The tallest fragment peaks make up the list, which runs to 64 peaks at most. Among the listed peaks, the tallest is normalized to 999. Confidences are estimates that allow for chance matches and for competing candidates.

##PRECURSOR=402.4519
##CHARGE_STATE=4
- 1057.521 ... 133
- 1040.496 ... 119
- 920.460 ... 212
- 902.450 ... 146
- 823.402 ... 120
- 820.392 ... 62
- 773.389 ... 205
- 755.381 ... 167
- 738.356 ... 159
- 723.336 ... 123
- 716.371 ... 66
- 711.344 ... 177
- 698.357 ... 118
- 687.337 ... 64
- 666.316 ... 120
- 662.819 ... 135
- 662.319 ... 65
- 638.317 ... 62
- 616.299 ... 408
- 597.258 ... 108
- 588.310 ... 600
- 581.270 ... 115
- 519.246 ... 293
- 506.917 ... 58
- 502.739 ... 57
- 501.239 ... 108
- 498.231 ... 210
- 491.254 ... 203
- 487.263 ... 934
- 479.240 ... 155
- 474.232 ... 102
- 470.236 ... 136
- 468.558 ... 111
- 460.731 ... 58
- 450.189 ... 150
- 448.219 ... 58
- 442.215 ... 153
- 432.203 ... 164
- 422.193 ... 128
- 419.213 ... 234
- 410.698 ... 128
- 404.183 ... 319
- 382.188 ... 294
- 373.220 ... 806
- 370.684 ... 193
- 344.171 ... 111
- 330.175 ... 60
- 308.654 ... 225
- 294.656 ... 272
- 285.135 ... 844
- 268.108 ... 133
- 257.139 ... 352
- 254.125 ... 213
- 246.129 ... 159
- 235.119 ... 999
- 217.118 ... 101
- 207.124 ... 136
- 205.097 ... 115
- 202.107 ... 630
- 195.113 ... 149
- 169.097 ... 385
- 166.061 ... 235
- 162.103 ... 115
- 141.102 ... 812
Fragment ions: 141.102: a2+, 169.097: b2+, 195.113: int PP, 202.107: b4++, 205.097: int FG, 207.124: int PH-CO, 217.118: y2+, 235.119: int PH, 257.139: int HF-CO, 285.135: int HF, 294.656: y5++, 344.171: b6++, 373.220: y3+, 382.188: int PHF, 422.193: int HFH, 432.203: int FHF, 460.731: y8++, 470.236: y4-NH3+, 479.240: int PPHF, 487.263: y4+, 501.239: b9-H2O++, 519.246: int PHFH, 588.310: y5+, 616.299: int PPHFH, 662.319: y11-H2O++, 662.819: y11-NH3++, 666.316: int PHFHF, 687.337: b6+, 698.357: y6-H2O+, 711.344: y12-NH3++, 716.371: y6+, 723.336: int PHFHFG, 755.381: y7-H2O+, 773.389: y7+, 902.450: y8-H2O+, 920.460: y8+, 1040.496: y9-NH3+, 1057.521: y9+
Rank 1: APPHFHFGQTNRTP
Certainty: 99%
PTMs: none; Formula: C73H103N23O19; Calculated mass: 1605.7801 Da; Mass error: -1.0 ppm; Intensity explained: 74%; Cleavages seen: 10 of 13; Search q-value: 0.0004; Protein's organism: Mus musculus

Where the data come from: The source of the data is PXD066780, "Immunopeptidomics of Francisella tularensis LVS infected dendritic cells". There was no protease digestion in this experiment. Data acquired on Q Exactive.